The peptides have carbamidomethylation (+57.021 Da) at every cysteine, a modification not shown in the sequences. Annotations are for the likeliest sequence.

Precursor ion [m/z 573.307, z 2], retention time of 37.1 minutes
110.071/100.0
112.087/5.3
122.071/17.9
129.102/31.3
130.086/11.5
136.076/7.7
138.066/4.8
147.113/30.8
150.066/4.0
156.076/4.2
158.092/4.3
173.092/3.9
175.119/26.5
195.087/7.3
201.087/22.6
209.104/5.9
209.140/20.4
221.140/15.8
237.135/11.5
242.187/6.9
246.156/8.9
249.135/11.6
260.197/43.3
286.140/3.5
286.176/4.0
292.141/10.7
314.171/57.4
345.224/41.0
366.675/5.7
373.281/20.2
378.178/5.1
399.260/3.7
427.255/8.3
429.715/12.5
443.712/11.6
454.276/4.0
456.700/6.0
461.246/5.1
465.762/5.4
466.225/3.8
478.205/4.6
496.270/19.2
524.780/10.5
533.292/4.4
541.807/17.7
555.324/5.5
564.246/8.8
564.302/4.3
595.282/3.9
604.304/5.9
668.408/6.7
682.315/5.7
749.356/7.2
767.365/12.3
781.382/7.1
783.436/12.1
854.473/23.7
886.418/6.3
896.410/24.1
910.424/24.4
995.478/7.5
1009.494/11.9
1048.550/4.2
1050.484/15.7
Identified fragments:
147.113,y1+
260.197,y2+
454.276,y4+
555.324,y5+
668.408,y6+
783.436,y7+
854.473,y8+
496.270,y9++
1048.550,y10+
524.780,y10++
292.141,b3+
478.205,b5+
749.356,b8+
886.418,b9+
443.712,b9++
129.102,y1-H2O+
130.086,y1-NH3+
242.187,y2-H2O+
564.302,precursor-H2O++
110.071,H immonium
Match: PGHADLTGHLK
Certainty: firm
Mods: none
Intensity explained: 41%
Backbone bonds with an ion: 10 of 10
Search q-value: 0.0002
Measured neutral mass: 1144.599 Da
Residues whose order the peaks leave open: none

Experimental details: Enzyme used for proteolysis: trypsin. Fragmentation: HCD; instrument: Orbitrap Exploris 480.